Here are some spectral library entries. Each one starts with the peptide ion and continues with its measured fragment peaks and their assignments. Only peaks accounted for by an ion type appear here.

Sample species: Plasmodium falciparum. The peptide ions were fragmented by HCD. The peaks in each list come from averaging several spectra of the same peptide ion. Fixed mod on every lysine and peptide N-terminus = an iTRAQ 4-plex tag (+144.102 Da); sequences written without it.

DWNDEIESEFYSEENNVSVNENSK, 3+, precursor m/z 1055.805
136.077	662	imm(Y)
145.109	353	intact tag
186.125	71	NV-CO internal
189.089	120	ES-CO internal
199.073	235	ES-H2O internal
214.120	78	NV internal
216.100	79	EN-CO internal
217.084	303	ES internal
226.084	160	EN-H2O internal
229.095	195	NN internal
230.079	84	ND internal
241.084	90	EE-H2O internal
244.095	214	EN internal
259.095	71	EE internal
260.138	307	b1
283.145	137	FY-CO internal
291.217	975	y1
311.140	72	FY internal
328.116	125	ESE-H2O internal
340.128	69	ENN-H2O internal
346.126	95	ESE internal
358.139	74	ENN internal
378.250	585	y2
446.220	129	b2
475.267	90	y3-NH3
492.295	433	y3
560.264	244	b3
621.339	197	y4
675.292	864	b4
718.357	110	y5-NH3
735.383	493	y5
776.340	108	a5
804.336	999	b5
834.453	143	y6
904.459	98	y7-NH3
917.421	391	b6
921.485	505	y7
1020.557	70	y8
1046.464	238	b7
1115.485	97	b8-H2O
1133.495	74	b8
1262.540	121	b9
Confidence in the match: very high

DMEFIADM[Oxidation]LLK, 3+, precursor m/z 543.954
102.055	62	imm(E)
145.109	112	intact tag
187.072	40	AD internal
260.136	105	b1
263.071	144	DM[Oxidation] internal
291.216	999	y1
300.156	37	IAD internal
334.108	89	ADM[Oxidation] internal
391.176	80	b2
404.300	795	y2
492.227	64	a3
517.385	277	y3
520.221	532	b3
522.623	45	precursor-CH4SO³⁺
600.422	87	y4-CH4SO
639.294	148	a4
667.290	779	b4
715.451	90	y5-CH4SO
779.449	41	y5
780.375	206	b5
786.490	72	y6-CH4SO
966.440	148	b7
Confidence in the match: very high

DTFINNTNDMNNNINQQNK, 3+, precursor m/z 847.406
145.109	353	intact tag
198.088	103	NT-H2O internal
200.141	131	IN-CO internal
202.083	99	ND-CO internal
216.099	156	NT internal
228.135	146	IN internal
229.094	383	NN internal
230.079	171	ND internal
243.110	112	NQ internal
260.137	171	b1
291.216	999	y1
313.116	72	TND-H2O internal
331.127	76	TND internal
342.179	76	INN internal
343.138	89	NNN internal
361.186	215	b2
388.234	129	y2-NH3
405.260	636	y2
480.261	265	a3
490.244	107	b3-H2O
508.256	798	b3
515.309	101	y3-H2O
516.292	258	y3-NH3
533.320	217	y3
593.346	124	a4
621.341	554	b4
643.370	74	y4-H2O
644.350	178	y4-NH3
661.380	135	y4
735.386	359	b5
758.397	210	y5-NH3
775.423	604	y5
849.428	205	b6
888.509	148	y6
1002.558	84	y7
1162.519	81	b9-NH3
1179.548	165	b9
Confidence in the match: very high